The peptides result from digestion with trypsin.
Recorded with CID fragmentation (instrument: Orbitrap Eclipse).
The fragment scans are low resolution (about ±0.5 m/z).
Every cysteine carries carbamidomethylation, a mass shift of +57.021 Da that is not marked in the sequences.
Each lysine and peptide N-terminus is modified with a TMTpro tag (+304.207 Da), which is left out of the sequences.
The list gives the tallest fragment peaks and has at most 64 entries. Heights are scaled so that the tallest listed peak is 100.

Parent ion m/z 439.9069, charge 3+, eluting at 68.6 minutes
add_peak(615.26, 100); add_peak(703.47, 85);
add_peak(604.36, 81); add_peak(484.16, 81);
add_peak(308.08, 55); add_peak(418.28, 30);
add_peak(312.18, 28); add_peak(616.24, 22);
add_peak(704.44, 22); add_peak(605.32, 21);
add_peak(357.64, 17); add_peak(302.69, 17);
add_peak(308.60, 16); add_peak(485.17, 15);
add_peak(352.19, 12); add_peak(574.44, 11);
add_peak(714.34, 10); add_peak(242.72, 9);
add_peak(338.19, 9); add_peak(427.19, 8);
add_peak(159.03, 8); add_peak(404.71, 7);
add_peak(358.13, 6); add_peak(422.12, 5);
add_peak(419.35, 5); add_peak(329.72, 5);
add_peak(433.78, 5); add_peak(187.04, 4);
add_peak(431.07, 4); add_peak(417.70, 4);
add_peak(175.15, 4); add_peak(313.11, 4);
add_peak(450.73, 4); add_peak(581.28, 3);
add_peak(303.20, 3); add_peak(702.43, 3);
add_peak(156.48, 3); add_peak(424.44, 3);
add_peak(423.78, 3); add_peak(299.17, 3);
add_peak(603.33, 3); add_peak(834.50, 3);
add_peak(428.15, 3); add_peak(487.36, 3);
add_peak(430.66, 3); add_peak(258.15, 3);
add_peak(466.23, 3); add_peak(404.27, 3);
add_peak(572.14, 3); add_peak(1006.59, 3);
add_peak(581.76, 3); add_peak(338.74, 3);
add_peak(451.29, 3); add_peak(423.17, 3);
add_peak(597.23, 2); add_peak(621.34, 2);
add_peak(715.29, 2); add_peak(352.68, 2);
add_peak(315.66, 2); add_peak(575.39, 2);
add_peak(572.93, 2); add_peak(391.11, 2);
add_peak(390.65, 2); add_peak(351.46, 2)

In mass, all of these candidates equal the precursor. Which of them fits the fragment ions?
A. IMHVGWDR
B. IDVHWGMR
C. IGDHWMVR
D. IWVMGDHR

(D)
b and y ion matches: 5 for A, 4 for B, 5 for C and 17 for D.

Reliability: very strong
Peak annotations: 159.03 W immonium, 175.15 y1, 242.72 y4(2+), 302.69 b2(2+), 308.08 y5(2+), 312.18 y2, 352.19 b3(2+), 357.64 y6(2+), 417.70 b4(2+), 418.28 b1, 419.35 b1 13C, 427.19 y3, 428.15 y3 13C, 450.73 y7(2+), 466.23 y4-H2O, 484.16 y4, 485.17 y4 13C, 597.23 y5-H2O, 604.36 b2, 605.32 b2 13C, 615.26 y5, 616.24 y5 13C, 703.47 b3, 704.44 b3 13C, 714.34 y6, 715.29 y6 13C, 834.50 b4, 1006.59 b6